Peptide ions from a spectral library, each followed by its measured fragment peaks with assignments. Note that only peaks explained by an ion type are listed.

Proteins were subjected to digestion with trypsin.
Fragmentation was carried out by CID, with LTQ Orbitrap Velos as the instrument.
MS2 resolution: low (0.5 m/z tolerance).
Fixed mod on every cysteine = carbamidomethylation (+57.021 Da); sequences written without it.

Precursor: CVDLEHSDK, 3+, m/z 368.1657
- {422.4, 100} (y7^2)
- {232.1, 24} (a2)
- {471.9, 21} (y8^2)
- {469.9, 19} (b8-H2O^2)
- {478.8, 13} (b8^2)
- {486.3, 10} (y4)
- {615.3, 8} (y5)
- {147.1, 5} (y1)
- {260.1, 5} (b2)
Match confidence: firm, 98%